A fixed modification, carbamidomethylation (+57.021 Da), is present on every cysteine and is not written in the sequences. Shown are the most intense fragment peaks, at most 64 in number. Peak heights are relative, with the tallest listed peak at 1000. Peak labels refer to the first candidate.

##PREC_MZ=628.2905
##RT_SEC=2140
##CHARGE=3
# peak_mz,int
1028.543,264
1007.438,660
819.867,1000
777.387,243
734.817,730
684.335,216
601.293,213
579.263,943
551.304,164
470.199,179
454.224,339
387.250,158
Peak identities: {"684.335": "y5", "1007.438": "y7", "734.817": "y11²⁺", "819.867": "y13²⁺", "579.263": "y14³⁺", "601.293": "b6", "551.304": "y4-H2O"}
Putative peptide: FPGIGEFQCYDKYMK (prob. 0.90)
Modifications: only the fixed ones
Elemental formula: C87H123N19O24S2
Calculated mass: 1881.8430 Da
Share of listed intensity explained: 77%
Cleavages seen: 6 of 14
Observed mass: 1881.850 Da
Residues whose order the peaks leave open: G3-I4, G5-E6, F7-Q8, C9-Y10, D11-K15

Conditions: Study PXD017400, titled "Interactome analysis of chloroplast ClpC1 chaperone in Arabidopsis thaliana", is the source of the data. Material from Arabidopsis thaliana was analysed. The sample: material: rosette leaf, StrepTactin affinity eluate. Digestion: trypsin. The peptides were measured on Q Exactive.